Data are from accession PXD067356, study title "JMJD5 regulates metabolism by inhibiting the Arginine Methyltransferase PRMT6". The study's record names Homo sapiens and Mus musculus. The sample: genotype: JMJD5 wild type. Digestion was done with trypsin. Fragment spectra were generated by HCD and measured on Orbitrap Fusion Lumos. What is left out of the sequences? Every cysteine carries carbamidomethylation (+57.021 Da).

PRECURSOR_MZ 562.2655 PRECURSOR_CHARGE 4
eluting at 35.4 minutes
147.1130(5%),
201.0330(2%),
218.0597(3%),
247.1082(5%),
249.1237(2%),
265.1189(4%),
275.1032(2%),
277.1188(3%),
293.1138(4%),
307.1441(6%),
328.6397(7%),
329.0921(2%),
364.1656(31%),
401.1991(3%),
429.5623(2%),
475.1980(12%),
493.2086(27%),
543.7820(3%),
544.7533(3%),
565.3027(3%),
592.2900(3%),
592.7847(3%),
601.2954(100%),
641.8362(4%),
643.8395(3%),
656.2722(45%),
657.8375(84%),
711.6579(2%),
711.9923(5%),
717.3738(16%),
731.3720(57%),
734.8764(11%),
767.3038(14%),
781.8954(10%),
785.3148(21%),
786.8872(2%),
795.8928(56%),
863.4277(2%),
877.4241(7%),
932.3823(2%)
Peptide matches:
- LSSERERVEDLFEYEGCK, confident
PTMs: only the fixed ones
Formula: C95H148N26O35S
Error: +0.3 ppm
Matched intensity: 90%
Bonds covered: 10 of 17
Marked peaks:
147.1130 y1+ +K
307.1441 y2+ +C
364.1656 y3+ +G
493.2086 y4+ +E
247.1082 y4++
656.2722 y5+ +Y
328.6397 y5++
785.3148 y6+ +E
932.3823 y7+ +F
711.6579 y17+++
543.7820 b9++
601.2954 b10++ +D
401.1991 b10+++
657.8375 b11++ +L
731.3720 b12++ +F
795.8928 b13++ +E
877.4241 b14++ +Y
475.1980 y4-H2O+
767.3038 y6-H2O+
592.2900 b10-H2O++
592.7847 b10-NH3++
786.8872 b13-H2O++
218.0597 int GC
249.1237 int FE-CO
265.1189 int EY-CO
275.1032 int EY-H2O
277.1188 int FE
293.1138 int EY
711.9923 y17+++ isotope